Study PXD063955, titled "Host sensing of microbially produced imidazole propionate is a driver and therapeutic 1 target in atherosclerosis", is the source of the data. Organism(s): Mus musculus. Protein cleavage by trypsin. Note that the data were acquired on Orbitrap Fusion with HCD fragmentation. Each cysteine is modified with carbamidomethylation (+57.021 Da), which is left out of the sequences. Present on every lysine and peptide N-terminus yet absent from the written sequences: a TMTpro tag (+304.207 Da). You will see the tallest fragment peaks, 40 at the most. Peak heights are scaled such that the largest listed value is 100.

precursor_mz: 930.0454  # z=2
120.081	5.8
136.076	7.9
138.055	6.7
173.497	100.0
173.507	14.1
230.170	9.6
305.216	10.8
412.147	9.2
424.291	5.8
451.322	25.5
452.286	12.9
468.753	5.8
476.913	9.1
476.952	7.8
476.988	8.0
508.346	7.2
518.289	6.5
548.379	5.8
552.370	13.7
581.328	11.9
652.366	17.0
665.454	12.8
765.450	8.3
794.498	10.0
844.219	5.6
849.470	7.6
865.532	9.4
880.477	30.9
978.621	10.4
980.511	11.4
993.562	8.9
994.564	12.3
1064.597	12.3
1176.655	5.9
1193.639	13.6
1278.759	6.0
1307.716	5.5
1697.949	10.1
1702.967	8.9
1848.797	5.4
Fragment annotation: 120.081 is immonium F, 305.216 is cleaved tag, 424.291 is a1, 451.322 is y1, 452.286 is b1, 552.370 is y2, 581.328 is b2, 652.366 is b3, 665.454 is y3, 765.450 is b4, 794.498 is y4, 865.532 is y5, 880.477 is b5, 978.621 is y6, 993.562 is b6, 994.564 is b6 13C, 1064.597 is b7, 1193.639 is b8
First choice: FEALDLAELTK isolated at M+1
Confidence in the match: fairly high, 90%
Runners-up: EFLEGSNLITK [very low, 5%]
The evidence is split between these peptides.
Monoisotopic mass: 1857.0745 Da
Intensity explained: 47%
Bond coverage: 10 of 10
Observed mass: 1858.076 Da (M+1 peak)
Order not fixed by the main ion series: none